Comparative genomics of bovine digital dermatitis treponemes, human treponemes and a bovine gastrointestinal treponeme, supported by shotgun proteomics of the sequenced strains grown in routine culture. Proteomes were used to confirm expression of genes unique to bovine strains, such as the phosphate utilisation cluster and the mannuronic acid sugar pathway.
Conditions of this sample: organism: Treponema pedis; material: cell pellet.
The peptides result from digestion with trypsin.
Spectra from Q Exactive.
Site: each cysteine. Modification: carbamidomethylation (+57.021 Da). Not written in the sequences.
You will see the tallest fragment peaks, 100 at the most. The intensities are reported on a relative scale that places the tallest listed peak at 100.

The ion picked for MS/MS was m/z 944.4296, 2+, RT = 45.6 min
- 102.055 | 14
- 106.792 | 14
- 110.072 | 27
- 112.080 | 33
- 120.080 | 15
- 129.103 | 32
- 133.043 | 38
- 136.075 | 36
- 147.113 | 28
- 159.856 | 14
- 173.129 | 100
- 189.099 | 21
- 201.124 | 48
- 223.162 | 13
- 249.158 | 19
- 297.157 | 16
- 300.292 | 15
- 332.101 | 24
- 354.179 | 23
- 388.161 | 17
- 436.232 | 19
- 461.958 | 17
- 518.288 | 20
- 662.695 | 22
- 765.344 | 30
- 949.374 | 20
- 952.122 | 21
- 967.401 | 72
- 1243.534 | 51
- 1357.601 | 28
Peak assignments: 147.113: y1, 518.288: y4, 765.344: y6, 967.401: y8, 1243.534: y10, 201.124: b2, 129.103: y1-18, 354.179: b4-18, 173.129: a2, 332.101: int(GNC), 102.055: imm. E, 133.043: imm. C(cam), 136.075: imm. Y
Possible sequences:
  SLGNCIYISDSCEEIK [0.90]
PTMs: only the fixed ones
Chemical formula: C78H126N20O30S2
Matched intensity: 61%
Bonds covered: 6 of 15
Protein: Tryptophan--tRNA ligase (TPE_2235, S6A8Z9)
Precursor neutral mass: 1886.845 Da